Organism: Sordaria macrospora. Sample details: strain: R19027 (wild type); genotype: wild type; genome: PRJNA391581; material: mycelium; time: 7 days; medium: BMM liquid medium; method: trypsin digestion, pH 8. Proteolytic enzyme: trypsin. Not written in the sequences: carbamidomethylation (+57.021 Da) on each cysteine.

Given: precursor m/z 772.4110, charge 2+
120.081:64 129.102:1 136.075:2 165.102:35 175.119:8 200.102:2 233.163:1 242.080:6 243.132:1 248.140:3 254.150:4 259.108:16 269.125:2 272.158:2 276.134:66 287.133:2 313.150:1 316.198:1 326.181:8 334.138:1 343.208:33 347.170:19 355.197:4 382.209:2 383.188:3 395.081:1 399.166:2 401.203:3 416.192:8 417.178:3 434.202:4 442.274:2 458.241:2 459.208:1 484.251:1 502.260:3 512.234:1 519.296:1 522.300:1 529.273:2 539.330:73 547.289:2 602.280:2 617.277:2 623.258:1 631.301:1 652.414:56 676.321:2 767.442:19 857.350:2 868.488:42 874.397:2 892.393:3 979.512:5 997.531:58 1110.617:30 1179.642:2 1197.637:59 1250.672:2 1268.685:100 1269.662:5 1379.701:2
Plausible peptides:
  FQASLETDIPVPAR, probability 99%
Modified residues: none; Calculated monoisotopic mass: 1542.8042 Da; Precursor error: +2.1 ppm; Explained intensity: 90%; Backbone bonds with an ion: 11 of 13; Residues the ladder does not order: F1-Q2, P12-A13
Assignments: 120.081 imm. F, 175.119 y1, 200.102 int QA, 243.132 int LE, 248.140 a2, 254.150 int ASL-H2O, 259.108 b2-NH3, 269.125 int QAS-H2O, 272.158 int ASL, 276.134 b2, 287.133 int QAS, 326.181 y3-NH3, 343.208 y3, 347.170 b3, 401.203 int ASLE, 416.192 b4-H2O, 417.178 b4-NH3, 434.202 b4, 442.274 y4, 459.208 int LETD, 522.300 y5-NH3, 529.273 b5-H2O, 539.330 y5, 547.289 b5, 652.414 y6, 676.321 b6, 767.442 y7, 868.488 y8, 874.397 b8-H2O, 892.393 b8, 979.512 y9-H2O, 997.531 y9, 1110.617 y10, 1179.642 y11-H2O, 1197.637 y11, 1250.672 y12-H2O, 1268.685 y12, 1379.701 y13-NH3